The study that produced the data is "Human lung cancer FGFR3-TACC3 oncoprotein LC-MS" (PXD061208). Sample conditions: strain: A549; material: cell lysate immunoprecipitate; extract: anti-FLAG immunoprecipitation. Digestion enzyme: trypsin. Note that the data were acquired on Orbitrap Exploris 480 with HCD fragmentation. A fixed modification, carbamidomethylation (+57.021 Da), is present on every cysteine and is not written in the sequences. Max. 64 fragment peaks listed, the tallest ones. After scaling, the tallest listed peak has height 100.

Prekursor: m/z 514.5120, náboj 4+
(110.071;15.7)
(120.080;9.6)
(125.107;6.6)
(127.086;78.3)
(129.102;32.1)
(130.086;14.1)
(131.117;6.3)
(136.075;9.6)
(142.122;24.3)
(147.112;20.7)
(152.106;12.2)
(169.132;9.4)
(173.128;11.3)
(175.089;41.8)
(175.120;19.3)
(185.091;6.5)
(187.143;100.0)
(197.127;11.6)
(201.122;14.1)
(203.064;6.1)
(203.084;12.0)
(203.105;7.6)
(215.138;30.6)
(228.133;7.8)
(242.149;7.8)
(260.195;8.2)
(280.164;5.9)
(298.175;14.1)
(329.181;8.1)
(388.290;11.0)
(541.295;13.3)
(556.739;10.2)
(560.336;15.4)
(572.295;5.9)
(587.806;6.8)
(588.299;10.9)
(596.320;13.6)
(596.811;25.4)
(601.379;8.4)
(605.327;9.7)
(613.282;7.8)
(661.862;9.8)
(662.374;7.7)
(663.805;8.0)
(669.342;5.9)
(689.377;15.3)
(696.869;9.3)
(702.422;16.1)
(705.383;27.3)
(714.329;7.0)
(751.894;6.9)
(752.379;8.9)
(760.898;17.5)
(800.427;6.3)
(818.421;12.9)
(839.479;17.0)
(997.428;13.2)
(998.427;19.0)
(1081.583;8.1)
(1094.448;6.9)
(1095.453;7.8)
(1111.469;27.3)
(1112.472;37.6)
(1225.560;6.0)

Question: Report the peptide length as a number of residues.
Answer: 18 residues.

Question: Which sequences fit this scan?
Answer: AMSDLQSLQNQHTNALKR (confidence 99%)

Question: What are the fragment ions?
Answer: 110.071 (H immonium) | 175.089 (a2) | 175.120 (y1) | 203.084 (b2) | 329.181 (int. LQS) | 541.295 (y9^2) | 596.320 (y10-H2O^2) | 596.811 (y10-NH3^2) | 601.379 (y5) | 605.327 (y10^2) | 661.862 (y11^2) | 696.869 (y12-NH3^2) | 702.422 (y6) | 705.383 (y12^2) | 760.898 (y13-NH3^2) | 839.479 (y7) | 1081.583 (y9)

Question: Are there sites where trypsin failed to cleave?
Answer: The enzyme failed to cut after K17, giving a count of 1.

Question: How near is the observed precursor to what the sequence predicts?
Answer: Since the calculated m/z is 514.5155, the error works out to -6.7 ppm.

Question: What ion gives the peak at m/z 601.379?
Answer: m/z 601.379, ion y5, the last 5 residues (NALKR), charge 1+.

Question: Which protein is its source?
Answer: Disks large homolog 5 (DLG5, Q8TDM6), residues 198 to 215.